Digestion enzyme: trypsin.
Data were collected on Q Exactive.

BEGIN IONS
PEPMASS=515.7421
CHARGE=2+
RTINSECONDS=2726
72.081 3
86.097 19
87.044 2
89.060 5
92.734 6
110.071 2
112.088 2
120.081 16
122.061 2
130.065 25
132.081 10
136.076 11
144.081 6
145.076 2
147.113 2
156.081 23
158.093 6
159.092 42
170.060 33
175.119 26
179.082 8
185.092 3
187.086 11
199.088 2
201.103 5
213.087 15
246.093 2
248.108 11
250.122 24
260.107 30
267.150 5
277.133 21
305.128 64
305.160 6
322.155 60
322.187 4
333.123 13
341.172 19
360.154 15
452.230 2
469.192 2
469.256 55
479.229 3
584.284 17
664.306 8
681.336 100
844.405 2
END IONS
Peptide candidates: {"WYPDFFR": 0.99}
Chemical formula: C53H63N11O11; Calculated monoisotopic mass: 1029.4709 Da; Precursor error: -1.2 ppm; Matched intensity: 55%; Cleavages seen: 6 of 6; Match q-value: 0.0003; Stretches of unproven order: none
Matched peaks: 681.336 = y(5), 322.155 = a(2), 469.256 = y(3), 159.092 = immonium W, 175.119 = y(1), 341.172 = y(5)++, 584.284 = y(4), 120.081 = immonium F, 213.087 = int(PD), 360.154 = int(PDF), 136.076 = immonium Y, 664.306 = y(5)-NH3, 158.093 = y(1)-NH3, 305.160 = y(2)-NH3, 322.187 = y(2), 185.092 = int(PD-CO), 452.230 = y(3)-NH3, 844.405 = y(6), 112.088 = immonium R-NH3